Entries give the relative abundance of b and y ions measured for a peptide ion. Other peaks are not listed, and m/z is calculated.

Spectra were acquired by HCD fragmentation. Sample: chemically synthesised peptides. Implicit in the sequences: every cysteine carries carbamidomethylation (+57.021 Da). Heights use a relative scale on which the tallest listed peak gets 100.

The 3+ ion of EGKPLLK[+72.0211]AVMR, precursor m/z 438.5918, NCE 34
476.265	100% y4
676.381	42% y5
405.228	40% y3
175.119	34% y1
306.159	26% y2
789.465	7% y6
338.694	3% y5 2+
203.118	3% y3 2+
999.602	3% y8
525.303	3% b5
500.305	2% y8 2+

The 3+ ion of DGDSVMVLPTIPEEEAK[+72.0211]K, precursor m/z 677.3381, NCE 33
902.447	100% y7
451.727	43% y7 2+
347.229	19% y2
676.351	16% y5
147.113	14% y1
605.224	14% b6
805.394	14% y6
418.266	12% y3
1213.631	12% y10
704.292	10% b7
288.083	10% b3
173.056	10% b2
817.376	9% b8
1116.578	7% y9
547.309	7% y4
375.115	5% b4

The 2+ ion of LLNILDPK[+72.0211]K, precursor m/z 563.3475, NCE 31
444.282	100% y3
672.393	53% y5
227.175	52% b2
341.218	45% b3
899.520	38% y7
147.113	31% y1
559.309	28% y4
785.477	17% y6
347.229	15% y2
1012.604	12% y8
454.302	7% b4
393.242	3% y6 2+
450.263	2% y7 2+
567.386	1% b5

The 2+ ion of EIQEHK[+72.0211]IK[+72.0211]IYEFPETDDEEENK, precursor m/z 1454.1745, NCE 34
837.410	100% b6
1205.480	75% y10
1150.610	70% b8
950.494	54% b7
637.294	36% b5
648.284	22% y5
1263.694	22% b9
979.385	22% y8
261.156	21% y2
1352.549	17% y11
878.337	15% y7
147.113	12% y1

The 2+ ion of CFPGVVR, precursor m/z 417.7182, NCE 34
527.330	100% y5
175.119	63% y1
430.277	21% y4
264.169	15% y5 2+
274.187	3% y2
308.106	3% b2
674.398	2% y6
373.256	2% y3

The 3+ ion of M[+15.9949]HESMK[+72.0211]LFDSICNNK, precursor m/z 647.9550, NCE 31
832.333	100% b6
147.113	71% y1
945.417	43% b7
414.144	38% b3
764.860	37% y12 2+
416.670	29% b6 2+
632.217	28% b5
501.176	23% b4
375.199	21% y3
285.102	20% b2
261.156	15% y2
473.212	4% b7 2+
897.911	2% y14 2+

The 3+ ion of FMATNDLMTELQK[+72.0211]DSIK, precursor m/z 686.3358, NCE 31
790.430	100% y6
662.372	85% y5
462.256	78% y4
1032.557	75% y8
903.515	69% y7
1133.605	67% y9
147.113	64% y1
680.271	63% b6
279.116	48% b2
452.261	37% y7 2+
347.229	31% y3
1264.645	29% y10
350.153	21% b3
855.889	10% b14 2+
395.719	10% y6 2+
1025.443	10% b9
793.355	9% b7
567.306	8% y9 2+
451.201	5% b4
854.427	5% y14 2+
1154.486	5% b10
260.197	4% y2
565.244	4% b5
924.395	2% b8
331.690	2% y5 2+
798.376	2% b13 2+
1707.847	1% y14

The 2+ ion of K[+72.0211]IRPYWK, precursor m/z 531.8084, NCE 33
730.425	100% b5
916.504	63% b6
147.113	53% y1
470.309	24% b3
333.192	21% y2
749.409	18% y5
862.493	8% y6
593.308	7% y4
314.207	5% b2
458.756	5% b6 2+
567.361	4% b4
284.184	3% b4 2+
365.716	2% b5 2+

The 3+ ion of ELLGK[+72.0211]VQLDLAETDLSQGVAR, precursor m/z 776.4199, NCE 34
617.337	100% y6
946.495	72% y9
845.448	59% y8
730.421	56% y7
1075.538	55% y10
402.246	44% y4
530.305	31% y5
175.119	31% y1
1146.575	31% y11
1068.594	30% b9
246.156	27% y2
243.134	26% b2
712.424	24% b6
613.356	24% b5
840.483	14% b7
953.567	9% b8
1374.686	8% y13
1181.678	8% b10
1259.659	8% y12
345.224	7% y3
1252.715	7% b11
356.218	5% b3
413.239	3% b4
420.745	3% b7 2+
1487.770	2% y14
626.861	2% b11 2+
473.751	2% y9 2+